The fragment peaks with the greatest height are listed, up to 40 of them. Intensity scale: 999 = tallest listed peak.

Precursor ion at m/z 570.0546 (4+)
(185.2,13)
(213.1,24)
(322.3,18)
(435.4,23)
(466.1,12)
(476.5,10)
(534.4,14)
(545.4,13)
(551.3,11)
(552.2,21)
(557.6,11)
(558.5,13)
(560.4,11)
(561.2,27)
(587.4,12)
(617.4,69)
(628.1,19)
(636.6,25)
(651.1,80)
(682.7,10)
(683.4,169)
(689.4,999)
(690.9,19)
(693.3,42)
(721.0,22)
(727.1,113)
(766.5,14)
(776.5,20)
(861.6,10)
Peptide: VLDTGAAVADKVADKTFDLAEK
ID confidence: strong, 90%
Other candidates: none found
Molecular formula: C100H165N25O35; Monoisotopic mass: 2276.1900 Da; Share of listed intensity explained: 62%; Measured neutral mass: 2276.189 Da; Stretches of unproven order: V1-L2, D3-K22
Annotated peaks: 689.4 (y20^3+) | 213.1 (b2) | 727.1 (b8 or y21^3+)

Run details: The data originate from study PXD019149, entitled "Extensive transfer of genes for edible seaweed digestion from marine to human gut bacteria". The sample under study is from Bacteroides thetaiotaomicron. Sample details: strain: 3731. Proteolysis was carried out with trypsin. The instrument was LTQ Orbitrap Classic, and the fragmentation method was CID. Fragment masses are of low resolution, good to about 0.5 m/z.